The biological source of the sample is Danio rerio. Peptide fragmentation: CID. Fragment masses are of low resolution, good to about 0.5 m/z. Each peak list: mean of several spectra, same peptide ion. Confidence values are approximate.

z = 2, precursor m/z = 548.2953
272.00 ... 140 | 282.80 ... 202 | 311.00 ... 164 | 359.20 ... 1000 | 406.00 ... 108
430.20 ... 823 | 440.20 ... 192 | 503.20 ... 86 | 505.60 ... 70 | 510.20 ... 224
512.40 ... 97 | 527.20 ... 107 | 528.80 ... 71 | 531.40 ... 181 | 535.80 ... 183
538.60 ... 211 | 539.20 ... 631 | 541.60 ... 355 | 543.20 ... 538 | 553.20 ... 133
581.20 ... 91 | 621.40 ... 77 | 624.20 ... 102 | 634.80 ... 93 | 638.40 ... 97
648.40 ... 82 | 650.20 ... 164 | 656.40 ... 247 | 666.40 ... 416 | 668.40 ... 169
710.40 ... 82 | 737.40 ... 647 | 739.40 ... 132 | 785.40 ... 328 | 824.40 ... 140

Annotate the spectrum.
y3 +SPR at 359.20; y4 +A at 430.20; y5 +I at 543.20; y6 +L at 656.40; y7 +E at 785.40; b2 +FY at 311.00; b3 +E at 440.20; b4 +L at 553.20; b5 +I at 666.40; b6 +A at 737.40; b7 +S at 824.40; y6-H2O at 638.40; b5-H2O at 648.40; y2 or y5²⁺ at 272.00; precursor-H2O²⁺ at 539.20

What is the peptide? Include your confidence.
FYELIASPR
Reliability: 99%

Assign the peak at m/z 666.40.
m/z 666.40 = b5; the first 5 residues (FYELI), charge 1+.

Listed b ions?
b2, b3, b4, b5, b6 and b7.

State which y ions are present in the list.
y3, y4, y5, y6 and y7.